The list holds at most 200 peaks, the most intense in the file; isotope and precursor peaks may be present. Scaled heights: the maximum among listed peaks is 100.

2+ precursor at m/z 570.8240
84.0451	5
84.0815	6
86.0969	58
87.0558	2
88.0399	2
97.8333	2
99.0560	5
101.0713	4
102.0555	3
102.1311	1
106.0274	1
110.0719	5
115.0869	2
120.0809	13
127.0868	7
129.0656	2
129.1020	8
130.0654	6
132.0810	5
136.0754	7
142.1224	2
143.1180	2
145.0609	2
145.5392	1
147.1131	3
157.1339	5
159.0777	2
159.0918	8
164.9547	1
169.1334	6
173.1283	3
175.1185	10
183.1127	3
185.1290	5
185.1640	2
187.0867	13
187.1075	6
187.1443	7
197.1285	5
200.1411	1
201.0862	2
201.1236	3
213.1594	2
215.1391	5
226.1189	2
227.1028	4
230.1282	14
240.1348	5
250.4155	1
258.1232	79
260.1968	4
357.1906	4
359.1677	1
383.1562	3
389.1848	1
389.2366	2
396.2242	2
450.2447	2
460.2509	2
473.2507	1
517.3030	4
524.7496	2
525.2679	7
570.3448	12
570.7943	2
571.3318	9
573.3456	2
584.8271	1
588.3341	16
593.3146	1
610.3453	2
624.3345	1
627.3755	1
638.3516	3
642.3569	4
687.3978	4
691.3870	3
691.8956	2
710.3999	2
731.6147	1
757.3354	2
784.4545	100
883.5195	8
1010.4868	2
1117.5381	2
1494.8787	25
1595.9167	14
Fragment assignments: 147.1131 [y1 +K]; 260.1968 [y2 +L]; 389.2366 [y3 +E]; 517.3030 [y5 +GA]; 588.3341 [y6 +A]; 687.3978 [y7 +V]; 784.4545 [y8 +P]; 883.5195 [y9 +V]; 258.1232 [b2 +AW]; 357.1906 [b3 +V]; 129.1020 [y1-H2O]; 230.1282 [a2]; 101.0713 [int AG-CO]; 129.0656 [int AG]; 169.1334 [int VP-CO]; 197.1285 [int VP]; 201.0862 [int AE]; 396.2242 [int PVAGA]; 525.2679 [int PVAGAE]; 84.0451 [immonium E-H2O]; 84.0815 [immonium K-NH3]; 86.0969 [immonium L/I]; 102.0555 [immonium E]; 159.0918 [immonium W]
Likeliest peptide: AWVPVAGAELK
Confidence: 99%
Other possibilities: none
Mods: none; Molecular formula: C54H85N13O14; Precursor mass error: -0.4 ppm; Explained intensity: 58%; Cleavages seen: 8 of 10; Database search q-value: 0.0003; Precursor neutral mass: 1139.633 Da; Order not fixed by the main ion series: A1-W2, G7-A8

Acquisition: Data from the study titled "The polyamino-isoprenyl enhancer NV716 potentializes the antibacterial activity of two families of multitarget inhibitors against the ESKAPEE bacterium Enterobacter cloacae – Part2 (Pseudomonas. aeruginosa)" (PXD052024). Species: Pseudomonas aeruginosa BWHPSA046. Conditions of this sample: strain: PAO1; material: total cell lysate; extract: streptavidin enrichment of desthiobiotin-clicked proteins. Peptides were generated by digestion with trypsin. The spectra were recorded on Q Exactive Plus. The peak lists were processed by MaxQuant, which moves fragments of known charge to their 1+ m/z.